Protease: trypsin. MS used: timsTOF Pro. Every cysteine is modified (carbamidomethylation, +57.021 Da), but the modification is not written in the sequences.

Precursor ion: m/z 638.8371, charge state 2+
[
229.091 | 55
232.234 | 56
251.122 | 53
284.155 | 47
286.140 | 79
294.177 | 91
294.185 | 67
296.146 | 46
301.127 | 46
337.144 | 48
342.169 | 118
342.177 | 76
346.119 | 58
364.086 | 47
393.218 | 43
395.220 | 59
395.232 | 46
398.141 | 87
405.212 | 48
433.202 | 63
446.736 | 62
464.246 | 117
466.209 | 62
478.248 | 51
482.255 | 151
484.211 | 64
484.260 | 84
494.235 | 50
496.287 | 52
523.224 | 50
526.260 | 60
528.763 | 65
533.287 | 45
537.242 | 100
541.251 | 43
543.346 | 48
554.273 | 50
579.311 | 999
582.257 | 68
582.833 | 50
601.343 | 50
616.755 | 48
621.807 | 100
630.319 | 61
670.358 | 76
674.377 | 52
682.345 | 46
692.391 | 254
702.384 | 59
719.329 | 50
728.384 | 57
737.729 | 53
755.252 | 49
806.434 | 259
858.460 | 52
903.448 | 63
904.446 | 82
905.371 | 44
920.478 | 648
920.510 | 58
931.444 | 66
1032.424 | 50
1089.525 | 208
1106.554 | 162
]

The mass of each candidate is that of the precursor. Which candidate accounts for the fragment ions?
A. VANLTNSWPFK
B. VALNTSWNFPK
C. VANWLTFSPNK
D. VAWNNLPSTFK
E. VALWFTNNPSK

VAWNNLPSTFK (D). How many b and y ions match? 2 for A, 1 for B, 2 for C, 8 for D and 1 for E.

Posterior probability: 99%
Peak annotations:
- y2+, 294.185
- y3+, 395.232
- y4+, 482.255
- y5+, 579.311
- y6+, 692.391
- y7+, 806.434
- y8+, 920.478
- y9+, 1106.554
- y4-H2O+, 464.246
- y6-H2O+, 674.377
- y8-NH3+, 903.448
- y9-NH3+, 1089.525
- p-NH3++, 630.319
- internal NN, 229.091
- internal PST, 286.140
- internal WN, 301.127
- internal NNL, 342.177
- internal PSTF, 433.202